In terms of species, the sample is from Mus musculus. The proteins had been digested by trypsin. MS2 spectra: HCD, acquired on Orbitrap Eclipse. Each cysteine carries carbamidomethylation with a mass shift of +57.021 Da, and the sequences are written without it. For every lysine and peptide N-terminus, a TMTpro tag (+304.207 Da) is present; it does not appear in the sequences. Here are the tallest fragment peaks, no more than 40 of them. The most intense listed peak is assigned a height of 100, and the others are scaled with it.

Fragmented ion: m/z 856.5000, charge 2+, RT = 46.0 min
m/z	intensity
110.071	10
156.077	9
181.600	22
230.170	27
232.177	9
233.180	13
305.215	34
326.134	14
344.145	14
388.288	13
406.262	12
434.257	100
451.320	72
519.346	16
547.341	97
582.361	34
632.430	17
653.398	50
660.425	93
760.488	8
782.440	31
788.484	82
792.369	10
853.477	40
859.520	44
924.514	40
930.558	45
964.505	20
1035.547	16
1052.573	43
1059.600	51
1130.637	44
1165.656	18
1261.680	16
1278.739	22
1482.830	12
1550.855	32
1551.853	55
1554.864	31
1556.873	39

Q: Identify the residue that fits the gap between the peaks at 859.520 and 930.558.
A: The separation is 71.038, consistent with alanine (A) at residue mass 71.037.

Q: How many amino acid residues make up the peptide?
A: It contains 10 residues.

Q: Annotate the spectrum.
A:
y(1)+ +K: 451.320
y(2)+ +M: 582.361
y(3)+ +A: 653.398
y(4)+ +E: 782.440
y(5)+ +A: 853.477
y(6)+ +A: 924.514
y(7)+ +Q: 1052.573
y(8)+ +I: 1165.656
y(9)+ +L: 1278.739
b(1)+ +E: 434.257
b(2)+ +L: 547.341
b(3)+ +I: 660.425
b(4)+ +Q: 788.484
b(5)+ +A: 859.520
b(6)+ +A: 930.558
b(7)+ +E: 1059.600
b(8)+ +A: 1130.637
b(9)+ +M: 1261.680
y(7)-NH3+: 1035.547
a(1)+: 406.262
a(2)+: 519.346
a(3)+: 632.430
a(4)+: 760.488
whole tag: 305.215

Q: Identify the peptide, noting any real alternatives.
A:
* ELIQAAEAMK (high)